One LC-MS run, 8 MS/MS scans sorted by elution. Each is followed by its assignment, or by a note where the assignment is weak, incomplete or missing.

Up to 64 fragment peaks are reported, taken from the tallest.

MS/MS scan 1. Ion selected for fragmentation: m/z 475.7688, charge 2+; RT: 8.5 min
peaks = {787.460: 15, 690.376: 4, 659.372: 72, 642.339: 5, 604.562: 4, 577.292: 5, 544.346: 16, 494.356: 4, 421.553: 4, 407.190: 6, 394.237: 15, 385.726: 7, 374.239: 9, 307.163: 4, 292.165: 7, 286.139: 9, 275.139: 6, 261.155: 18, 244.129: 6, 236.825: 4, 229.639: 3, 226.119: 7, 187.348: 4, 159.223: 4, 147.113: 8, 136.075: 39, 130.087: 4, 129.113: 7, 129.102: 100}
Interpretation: YKDGLLNK
Est. probability: 99%
Modified residues: none
Error: -0.2 ppm
Matched intensity: 89%
Cleavages seen: 6 of 7
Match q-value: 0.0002
From protein: V-type ATP synthase subunit E (CPZ25_003365, A0A4P9C4W3)
Measured neutral mass: 949.523 Da
Peak labels: 129.102 is y1-H2O+ | 130.087 is y1-NH3+ | 136.075 is immonium Y | 147.113 is y1+ | 244.129 is y2-NH3+ | 261.155 is y2+ | 275.139 is b2-NH3+ | 286.139 is int. DGL | 292.165 is b2+ | 374.239 is y3+ | 385.726 is y7-NH3++ | 394.237 is y7++ | 407.190 is b3+ | 544.346 is y5+ | 577.292 is b5+ | 642.339 is y6-NH3+ | 659.372 is y6+ | 690.376 is b6+ | 787.460 is y7+

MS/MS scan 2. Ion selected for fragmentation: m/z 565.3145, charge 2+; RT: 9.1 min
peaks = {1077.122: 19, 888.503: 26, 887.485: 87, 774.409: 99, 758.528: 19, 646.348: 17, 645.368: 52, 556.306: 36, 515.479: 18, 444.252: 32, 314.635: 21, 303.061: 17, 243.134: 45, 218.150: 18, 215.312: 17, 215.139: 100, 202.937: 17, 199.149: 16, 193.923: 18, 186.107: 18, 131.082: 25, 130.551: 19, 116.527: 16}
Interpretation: EIIEEVNRK
Est. probability: 90%
Modified residues: none
Error: +0.5 ppm
Matched intensity: 60%
Cleavages seen: 3 of 8
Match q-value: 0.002
From protein: Abasic site processing protein (CPZ25_006910, A0A4P9C8S3)
Measured neutral mass: 1128.614 Da
Peak labels: 215.139 is a2+ | 243.134 is b2+ | 444.252 is y7++ | 556.306 is p-H2O++ | 645.368 is y5+ | 774.409 is y6+ | 887.485 is y7+

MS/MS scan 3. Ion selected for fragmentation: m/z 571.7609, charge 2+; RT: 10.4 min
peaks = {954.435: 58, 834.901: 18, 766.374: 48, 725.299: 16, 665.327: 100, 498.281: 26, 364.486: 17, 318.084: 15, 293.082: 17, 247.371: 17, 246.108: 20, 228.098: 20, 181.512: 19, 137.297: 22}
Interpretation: STGMTPTEYR
Est. probability: 90%
Modified residues: none
Error: -0.1 ppm
Matched intensity: 60%
Cleavages seen: 4 of 9
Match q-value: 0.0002
From protein: Stage 0 sporulation protein A homolog (CPZ25_010735, A0A4P9CAD1)
Measured neutral mass: 1141.507 Da
Peak labels: 228.098 is b3-H2O+ | 246.108 is b3+ | 665.327 is y5+ | 766.374 is y6+ | 954.435 is y8+

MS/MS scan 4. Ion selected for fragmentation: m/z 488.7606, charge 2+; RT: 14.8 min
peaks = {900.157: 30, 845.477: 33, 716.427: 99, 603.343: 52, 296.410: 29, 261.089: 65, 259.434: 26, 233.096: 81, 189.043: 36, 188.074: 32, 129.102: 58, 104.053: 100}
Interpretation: MEIQNITK
Est. probability: 90%
Modified residues: none
Error: +0.7 ppm
Matched intensity: 76%
Cleavages seen: 3 of 7
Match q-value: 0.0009
From protein: Phosphomannomutase/phosphoglucomutase (CPZ25_015440, A0A4P9CDA5)
Measured neutral mass: 975.507 Da
Peak labels: 104.053 is immonium M | 129.102 is y1-H2O+ | 233.096 is a2+ | 261.089 is b2+ | 603.343 is y5+ | 716.427 is y6+ | 845.477 is y7+

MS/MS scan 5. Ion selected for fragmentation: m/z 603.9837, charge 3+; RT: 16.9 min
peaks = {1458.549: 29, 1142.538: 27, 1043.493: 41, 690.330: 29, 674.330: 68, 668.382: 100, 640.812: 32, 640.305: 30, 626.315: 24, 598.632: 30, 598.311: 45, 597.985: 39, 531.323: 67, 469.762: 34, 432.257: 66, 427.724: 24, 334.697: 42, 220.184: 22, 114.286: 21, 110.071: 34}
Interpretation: DRFAPSPTGNVHVGSLR
Est. probability: 90%
Modified residues: none
Error: +0.6 ppm
Matched intensity: 78%
Cleavages seen: 6 of 16
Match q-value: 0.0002
From protein: Glutamate--tRNA ligase (gltX, A0A4P9CEH4)
Measured neutral mass: 1808.929 Da
Peak labels: 110.071 is immonium H | 334.697 is y6++ | 432.257 is y4+ | 469.762 is y9++ | 531.323 is y5+ | 597.985 is p-H2O+++ | 598.311 is p-NH3+++ | 640.305 is b12++ | 640.812 is b12++ isotope | 668.382 is y6+ | 674.330 is b6+ | 1043.493 is b10+ | 1142.538 is b11+

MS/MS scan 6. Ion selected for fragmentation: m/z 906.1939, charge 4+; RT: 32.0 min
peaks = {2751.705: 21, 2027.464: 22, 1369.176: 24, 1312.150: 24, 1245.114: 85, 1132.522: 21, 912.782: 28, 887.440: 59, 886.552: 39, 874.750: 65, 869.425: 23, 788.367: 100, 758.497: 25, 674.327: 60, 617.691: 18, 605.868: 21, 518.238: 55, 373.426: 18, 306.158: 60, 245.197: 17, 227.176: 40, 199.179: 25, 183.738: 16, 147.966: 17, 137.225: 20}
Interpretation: TGSLVVAHTEHEM(+15.99)MKLHELYQNGLVNGVPDMR
Est. probability: 30%
Other contenders: TGSLVVAHTEHEMM(+15.99)KLHELYQNGLVNGVPDMR (prob. 30%)
The doubt is over which residue is modified.
Measured neutral mass: 3620.746 Da
Peak labels under the best match: 306.158 is y2+ | 518.238 is y4+ | 674.327 is y6+ | 788.367 is y7+ | 869.425 is y8-H2O+ | 874.750 is b23+++ | 887.440 is y8+

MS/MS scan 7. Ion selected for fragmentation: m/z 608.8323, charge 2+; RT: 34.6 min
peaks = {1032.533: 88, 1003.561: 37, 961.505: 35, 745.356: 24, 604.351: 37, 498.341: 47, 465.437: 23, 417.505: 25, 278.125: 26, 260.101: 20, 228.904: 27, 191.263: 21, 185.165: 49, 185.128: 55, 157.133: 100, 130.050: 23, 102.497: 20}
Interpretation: AIADELTGWIK
Est. probability: 90%
Modified residues: none
Error: +0.1 ppm
Matched intensity: 48%
Cleavages seen: 3 of 10
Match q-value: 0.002
From protein: Homocysteine biosynthesis enzyme sulfur-incorporation domain-containing protein (CPZ25_018535, A0A4P9CE27)
Measured neutral mass: 1215.650 Da
Peak labels: 157.133 is a2+ | 185.128 is b2+ | 604.351 is y5+ | 961.505 is y8+ | 1032.533 is y9+

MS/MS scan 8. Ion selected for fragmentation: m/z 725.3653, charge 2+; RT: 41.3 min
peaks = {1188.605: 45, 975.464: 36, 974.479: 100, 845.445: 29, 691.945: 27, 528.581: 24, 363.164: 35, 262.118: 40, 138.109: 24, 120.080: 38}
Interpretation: FNTIEEALEDLR
Est. probability: 90%
Modified residues: none
Error: +0.9 ppm
Matched intensity: 65%
Cleavages seen: 3 of 11
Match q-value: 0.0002
From protein: Riboflavin biosynthesis protein RibBA (ribBA, A0A4P9C723)
Measured neutral mass: 1448.716 Da
Peak labels: 120.080 is immonium F | 262.118 is b2+ | 363.164 is b3+ | 974.479 is y8+ | 1188.605 is y10+

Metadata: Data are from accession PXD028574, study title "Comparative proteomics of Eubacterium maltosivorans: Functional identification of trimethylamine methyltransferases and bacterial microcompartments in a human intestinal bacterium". In terms of species, the sample is from Eubacterium maltosivorans. Sample conditions: material: cells; medium: basal medium with 2.5 g/L peptone and 2.5 g/L yeast extract; time: late exponential phase. Enzyme used for proteolysis: trypsin. Mass spectrometer Orbitrap Exploris 480, fragmentation HCD.